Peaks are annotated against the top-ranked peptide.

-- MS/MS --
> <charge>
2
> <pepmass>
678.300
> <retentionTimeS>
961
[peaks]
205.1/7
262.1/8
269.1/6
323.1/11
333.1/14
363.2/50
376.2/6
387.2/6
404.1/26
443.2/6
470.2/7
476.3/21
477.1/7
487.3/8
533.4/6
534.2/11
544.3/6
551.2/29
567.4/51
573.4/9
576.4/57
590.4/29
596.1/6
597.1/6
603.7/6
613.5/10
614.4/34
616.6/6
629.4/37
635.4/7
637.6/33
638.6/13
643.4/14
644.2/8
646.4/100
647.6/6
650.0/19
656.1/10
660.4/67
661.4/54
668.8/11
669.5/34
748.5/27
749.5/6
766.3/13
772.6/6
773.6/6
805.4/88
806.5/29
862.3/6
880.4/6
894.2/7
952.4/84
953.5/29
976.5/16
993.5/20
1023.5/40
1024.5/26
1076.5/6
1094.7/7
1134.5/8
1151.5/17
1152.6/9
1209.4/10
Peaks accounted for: y_2+ 262.1; y_3+ 363.2; y_4+ 476.3; y_5+ 590.4; y_7+ 748.5; y_8+ 805.4; y_9+ 952.4; y_10+ 1023.5; y_11+ 1151.5; y_11++ 576.4; y_12++ 650.0; b_2+ 205.1; b_3+ 333.1; b_4+ 404.1; b_5+ 551.2; b_8+ 766.3; b_9+ 880.4; b_10+ 993.5; b_11+ 1094.7; b_12+ 1209.4; y_6-H2O+ 643.4; y_11-NH3+ 1134.5; b_4-NH3+ 387.2; b_5-NH3+ 534.2; b_9-H2O+ 862.3; b_10-NH3+ 976.5; b_11-H2O+ 1076.5; a_4+ 376.2; prec-H2O++ 669.5; y_4+ 13C 477.1; y_7+ 13C 749.5; y_8+ 13C 806.5; y_9+ 13C 953.5; y_10+ 13C 1024.5; y_11+ 13C 1152.6
Suggested sequence: GM(+15.99)QAM(+15.99)GSANLTDK
Confidence: very strong, 99%
Calculated mass: 1354.5857 Da
Cleavages seen: 11 of 12
Neutral mass: 1354.585 Da
Order not fixed by the main ion series: S7-A8

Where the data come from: Conditions of this sample: organism: groundwater microbial community; material: filtered groundwater biomass; setting: high-CO2 cold-water geyser groundwater; extract: SDS protein extract, in-gel tryptic digest. The proteins underwent trypsin digestion. How were the spectra acquired? On LTQ Orbitrap Elite, using CID. Expect fragment mass errors of up to 0.5 m/z.